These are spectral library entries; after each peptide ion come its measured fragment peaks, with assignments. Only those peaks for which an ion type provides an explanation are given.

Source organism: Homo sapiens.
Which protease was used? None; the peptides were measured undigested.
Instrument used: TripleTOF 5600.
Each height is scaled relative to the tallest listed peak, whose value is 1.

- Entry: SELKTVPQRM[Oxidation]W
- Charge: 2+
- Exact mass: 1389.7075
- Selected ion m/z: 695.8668
  m/z (Th)     I(rel) annotation
  1174.630       0.29         y9
  1061.566       0.46         y8
  1039.609       0.18         b9
   933.459       0.50         y7
   869.459       0.26   y7-CH4SO
   832.418       0.10         y6
   733.342       0.81         y5
   669.346       1.00   y5-CH4SO
   663.864       0.57 precursor-CH4SO++
   658.381       0.22         b6
   640.374       0.22     b6-H2O
   593.809       0.06      b10++
   559.307       0.19         b5
   541.302       0.15     b5-H2O
   458.266       0.12         b4
   352.127       0.06         y2
   343.234       0.14 internal LKT
   330.170       0.22         b3
   217.080       0.83         b2
   189.087       0.22         a2
   159.093       0.08     imm. W
    84.082       0.22 imm. K-NH3
Estimated confidence: high

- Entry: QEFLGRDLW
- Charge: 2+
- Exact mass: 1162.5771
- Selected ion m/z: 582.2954
  m/z (Th)     I(rel) annotation
  1035.515       0.16         y8
   959.482       0.05         b8
   942.471       0.12     b8-NH3
   941.481       0.13     b8-H2O
   906.486       0.47         y7
   846.395       0.14         b7
   829.384       0.20     b7-NH3
   828.407       0.29     b7-H2O
   759.421       0.29         y6
   646.327       1.00         y5
   589.306       0.09         y4
   573.791       0.15 precursor-NH3++
   572.280       0.06     y4-NH3
   500.254       0.11     b4-H2O
   480.245       0.11       b8++
   414.700       0.11   b7-H2O++
   405.176       0.17         b3
   388.150       0.19     b3-NH3
   387.162       0.15     b3-H2O
   258.108       0.17         b2
   241.080       0.12     b2-NH3
   240.100       0.36     b2-H2O
   230.114       0.24         a2
   205.100       0.24         y1
   159.093       0.14     imm. W
   120.082       0.35     imm. F
Estimated confidence: high

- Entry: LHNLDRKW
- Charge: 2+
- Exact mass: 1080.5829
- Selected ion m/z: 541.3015
  m/z (Th)     I(rel) annotation
  1081.593       1.00  precursor
   968.507       0.26         y7
   951.484       0.04     y7-NH3
   877.494       0.05         b7
   860.480       0.01     b7-NH3
   831.450       0.42         y6
   814.427       0.03     y6-NH3
   717.405       0.07         y5
   604.320       0.02         y4
   513.311       0.01 internal LDRK
   499.262       0.02 internal NLDR
   365.196       0.03         b3
   347.184       0.01     b3-H2O
   251.152       0.17         b2
   228.135       0.01 internal NL
   223.155       0.05         a2
   110.071       0.08     imm. H
    86.099       0.02   imm. L/I
Estimated confidence: high

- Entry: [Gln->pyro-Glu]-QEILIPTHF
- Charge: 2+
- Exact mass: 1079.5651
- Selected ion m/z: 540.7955
  m/z (Th)     I(rel) annotation
   951.520       0.01     y8-H2O
   840.494       0.04         y7
   727.411       1.00         y6
   709.401       0.06     y6-H2O
   580.344       0.03         b5
   562.329       0.11     b5-H2O
   354.164       0.04         b3
   326.176       0.03         a3
   312.194       0.07 internal IPT
   303.147       0.30         y2
   294.182       0.05 internal IPT-H2O
   285.137       0.04     y2-H2O
   241.083       0.05         b2
   213.087       0.02         a2
   199.107       0.05 internal PT
   181.098       0.06 internal PT-H2O
   171.113       0.05 internal PT-CO
   120.082       0.02     imm. F
   110.072       0.09     imm. H
    86.098       0.20   imm. L/I
    70.068       0.12     imm. P
Estimated confidence: fairly high

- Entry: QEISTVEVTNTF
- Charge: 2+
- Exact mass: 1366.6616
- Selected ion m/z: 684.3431
  m/z (Th)     I(rel) annotation
  1184.587       0.28    b11-H2O
  1093.560       0.19    y10-NH3
   787.371       0.29         b7
   769.381       0.42     b7-H2O
   658.343       0.15         b6
   640.338       0.26     b6-H2O
   581.301       0.18         y5
   482.228       0.21         y4
   464.218       0.28     y4-H2O
   441.194       0.23     b4-NH3
   401.240       0.38 internal ISTV
   381.178       0.28         y3
   371.196       0.40         b3
   317.146       0.32 internal TNT
   267.138       0.90         y2
   258.105       0.89         b2
   249.126       0.35     y2-H2O
   240.100       0.38     b2-H2O
   230.111       0.38         a2
   120.081       0.50     imm. F
    86.099       1.00   imm. L/I
    74.061       0.36     imm. T
    72.084       0.55     imm. V
Estimated confidence: high